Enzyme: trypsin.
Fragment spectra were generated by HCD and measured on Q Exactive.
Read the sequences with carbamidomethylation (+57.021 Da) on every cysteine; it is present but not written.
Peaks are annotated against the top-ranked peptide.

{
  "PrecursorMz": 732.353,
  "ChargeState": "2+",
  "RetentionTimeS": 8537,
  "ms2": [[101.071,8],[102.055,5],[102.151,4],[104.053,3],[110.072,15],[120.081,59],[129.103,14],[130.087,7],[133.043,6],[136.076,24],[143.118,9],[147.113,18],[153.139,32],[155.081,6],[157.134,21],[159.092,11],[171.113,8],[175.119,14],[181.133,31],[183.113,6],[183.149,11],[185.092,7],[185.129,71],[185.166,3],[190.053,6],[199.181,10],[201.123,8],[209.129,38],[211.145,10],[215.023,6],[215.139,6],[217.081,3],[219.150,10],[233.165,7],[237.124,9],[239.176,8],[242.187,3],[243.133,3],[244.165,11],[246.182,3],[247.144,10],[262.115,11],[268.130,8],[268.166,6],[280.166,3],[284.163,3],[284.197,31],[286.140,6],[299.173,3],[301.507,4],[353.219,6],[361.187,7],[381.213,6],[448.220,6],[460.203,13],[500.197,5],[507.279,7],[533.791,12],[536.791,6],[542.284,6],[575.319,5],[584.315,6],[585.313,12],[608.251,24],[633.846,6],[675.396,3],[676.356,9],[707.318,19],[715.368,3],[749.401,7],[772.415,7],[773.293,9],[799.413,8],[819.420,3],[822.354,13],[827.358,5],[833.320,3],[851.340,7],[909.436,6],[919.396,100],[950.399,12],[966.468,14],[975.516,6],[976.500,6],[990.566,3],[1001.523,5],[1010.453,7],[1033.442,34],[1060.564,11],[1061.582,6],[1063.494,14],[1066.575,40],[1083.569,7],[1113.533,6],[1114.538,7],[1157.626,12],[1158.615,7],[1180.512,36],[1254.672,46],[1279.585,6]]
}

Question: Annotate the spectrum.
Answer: y1 = 147.113, y3 = 448.220, y4 = 608.251, y5 = 707.318, y6 = 822.354, y7 = 919.396, y7^2 = 460.203, y8 = 1033.442, y9 = 1180.512, y10 = 1279.585, b2 = 185.129, b3 = 284.197, y1-H2O = 129.103, y1-NH3 = 130.087, a2 = 157.134, internal VFN = 361.187, internal PDVCWD = 773.293, imm. F = 120.081, imm. C(cam) = 133.043, imm. W = 159.092

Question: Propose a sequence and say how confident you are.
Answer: LAVFNPDVCWDK - 99%